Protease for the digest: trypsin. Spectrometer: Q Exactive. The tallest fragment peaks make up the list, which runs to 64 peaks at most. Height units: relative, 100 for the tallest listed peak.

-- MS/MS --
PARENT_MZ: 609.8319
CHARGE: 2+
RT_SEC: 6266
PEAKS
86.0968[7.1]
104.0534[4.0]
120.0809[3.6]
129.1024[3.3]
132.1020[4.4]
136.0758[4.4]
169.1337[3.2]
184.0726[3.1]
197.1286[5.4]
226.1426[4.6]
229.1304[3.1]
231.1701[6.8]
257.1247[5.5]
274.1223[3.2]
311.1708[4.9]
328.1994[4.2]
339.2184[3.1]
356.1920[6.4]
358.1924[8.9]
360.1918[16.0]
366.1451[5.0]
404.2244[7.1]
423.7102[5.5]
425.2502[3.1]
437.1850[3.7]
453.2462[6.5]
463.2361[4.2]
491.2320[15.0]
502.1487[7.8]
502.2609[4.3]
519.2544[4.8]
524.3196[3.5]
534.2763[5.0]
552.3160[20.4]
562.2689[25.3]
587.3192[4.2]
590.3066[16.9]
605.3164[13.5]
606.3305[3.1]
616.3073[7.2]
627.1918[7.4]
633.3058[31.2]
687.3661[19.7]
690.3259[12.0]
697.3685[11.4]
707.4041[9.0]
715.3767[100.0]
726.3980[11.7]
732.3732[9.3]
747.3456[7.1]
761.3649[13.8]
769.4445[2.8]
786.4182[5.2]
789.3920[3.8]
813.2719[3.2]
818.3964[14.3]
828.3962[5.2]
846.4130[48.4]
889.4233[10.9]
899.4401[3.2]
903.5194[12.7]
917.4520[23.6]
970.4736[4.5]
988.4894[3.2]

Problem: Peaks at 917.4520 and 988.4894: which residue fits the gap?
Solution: They sit 71.0374 apart, and that matches alanine (A) (residue mass 71.0371).

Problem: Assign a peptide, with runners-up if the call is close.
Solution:
1) VGAGAPVYMAAVL (prob. 0.99)

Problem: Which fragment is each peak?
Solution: L/I immonium at 86.0968; M immonium at 104.0534; a2 at 129.1024; y1 at 132.1020; Y immonium at 136.0758; internal PV-28 at 169.1337; internal PV at 197.1286; y2 at 231.1701; internal GAGA at 257.1247; internal MAA at 274.1223; a5 at 328.1994; b5 at 356.1920; internal PVY at 360.1918; internal YMA at 366.1451; a6 at 425.2502; internal YMAA at 437.1850; b6 at 453.2462; internal PVYM at 491.2320; a7 at 524.3196; b7 at 552.3160; internal PVYMA at 562.2689; internal PVYMAA at 633.3058; b8-18 at 697.3685; b8 at 715.3767; b9-18 at 828.3962; b9 at 846.4130; b10-18 at 899.4401; b10 at 917.4520; b11-18 at 970.4736; b11 at 988.4894

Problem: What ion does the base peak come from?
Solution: m/z: 715.3767 | Ion: b8 | Description: the first 8 residues (VGAGAPVY), charge 1+

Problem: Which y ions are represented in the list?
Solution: y1 and y2.

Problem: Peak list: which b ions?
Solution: b5, b6, b7, b8, b9, b10 and b11.

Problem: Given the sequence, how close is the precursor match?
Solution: Expected m/z 609.8312; deviation +1.2 ppm.